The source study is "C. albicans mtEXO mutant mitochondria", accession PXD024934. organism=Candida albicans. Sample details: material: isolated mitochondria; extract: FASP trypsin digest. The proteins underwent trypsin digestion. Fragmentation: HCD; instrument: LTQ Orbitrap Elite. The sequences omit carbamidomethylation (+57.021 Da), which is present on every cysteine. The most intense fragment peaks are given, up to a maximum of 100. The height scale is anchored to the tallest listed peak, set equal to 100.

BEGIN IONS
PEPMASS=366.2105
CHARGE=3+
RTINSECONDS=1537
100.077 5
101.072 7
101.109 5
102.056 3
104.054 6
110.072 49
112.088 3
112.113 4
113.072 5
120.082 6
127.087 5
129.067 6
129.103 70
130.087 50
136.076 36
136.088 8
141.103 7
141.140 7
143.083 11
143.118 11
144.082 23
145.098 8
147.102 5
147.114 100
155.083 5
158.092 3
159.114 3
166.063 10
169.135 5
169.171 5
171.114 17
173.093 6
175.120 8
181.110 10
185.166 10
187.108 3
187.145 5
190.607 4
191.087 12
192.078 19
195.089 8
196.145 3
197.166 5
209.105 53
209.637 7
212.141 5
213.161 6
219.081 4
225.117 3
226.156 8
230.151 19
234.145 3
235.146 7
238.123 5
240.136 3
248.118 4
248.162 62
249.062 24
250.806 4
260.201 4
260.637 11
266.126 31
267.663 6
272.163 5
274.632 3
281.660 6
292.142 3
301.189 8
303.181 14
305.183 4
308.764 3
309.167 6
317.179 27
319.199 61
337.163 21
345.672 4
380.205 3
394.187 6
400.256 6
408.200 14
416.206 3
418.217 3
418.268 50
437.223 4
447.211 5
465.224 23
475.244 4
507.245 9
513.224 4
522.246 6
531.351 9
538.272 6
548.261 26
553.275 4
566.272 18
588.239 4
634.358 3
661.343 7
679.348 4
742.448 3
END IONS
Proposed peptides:
#1 AHGAAGTIVATK (prob. 99%)
Elemental formula: C47H81N15O15 | Error: +5.5 ppm | Explained intensity: 67% | Order taken from the database: A1-H2
Explained peaks: 147.114 -> y1; 248.162 -> y2; 319.199 -> y3; 418.268 -> y4; 209.637 -> y4^2+; 531.351 -> y5; 209.105 -> b2; 266.126 -> b3; 337.163 -> b4; 408.200 -> b5; 465.224 -> b6; 566.272 -> b7; 129.103 -> y1-18; 130.087 -> y1-17; 230.151 -> y2-18; 301.189 -> y3-18; 400.256 -> y4-18; 742.448 -> y8-18; 248.118 -> b3-18; 447.211 -> b6-18; 548.261 -> b7-18; 274.632 -> b7-18^2+; 661.343 -> b8-18; 181.110 -> a2; 309.167 -> a4; 380.205 -> a5; 101.072 -> internal GA-28; 129.067 -> internal GA; 143.083 -> internal AA; 143.118 -> internal VA-28; 145.098 -> internal AT-28; 155.083 -> internal AT-18; 171.114 -> internal VA; 173.093 -> internal AT; 185.166 -> internal IV-28; 195.089 -> internal HG; 213.161 -> internal IV; 272.163 -> internal GTI; 101.109 -> imm(K); 110.072 -> imm(H)